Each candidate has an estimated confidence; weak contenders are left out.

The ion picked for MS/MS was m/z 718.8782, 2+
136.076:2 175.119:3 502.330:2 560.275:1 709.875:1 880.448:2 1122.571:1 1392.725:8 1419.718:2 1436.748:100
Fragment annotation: 175.119 y1 +R, 880.448 y7, 1122.571 y9 +LE, 709.875 p-18^2, 1436.748 p, 136.076 imm(Y)
Rank 1: [Carbamidomethyl]-TRLEQEIATYR
Estimated probability: 0.35
Other candidates: -
Measured neutral mass: 1435.742 Da

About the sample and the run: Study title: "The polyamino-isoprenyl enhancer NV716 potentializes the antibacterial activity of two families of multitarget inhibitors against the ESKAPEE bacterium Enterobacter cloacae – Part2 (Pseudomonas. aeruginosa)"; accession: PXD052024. Species of origin: Pseudomonas aeruginosa BWHPSA046. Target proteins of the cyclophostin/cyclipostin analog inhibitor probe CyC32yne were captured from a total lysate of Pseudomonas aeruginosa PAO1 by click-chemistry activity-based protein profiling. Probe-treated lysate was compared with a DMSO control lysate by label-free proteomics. Sample conditions: strain: PAO1; material: total cell lysate; extract: streptavidin enrichment of desthiobiotin-clicked proteins. Digest: trypsin. The mass spectrometer used for acquisition was Q Exactive Plus. These are deconvoluted peaks, so an ion of higher charge, the precursor included, can appear at its 1+ m/z.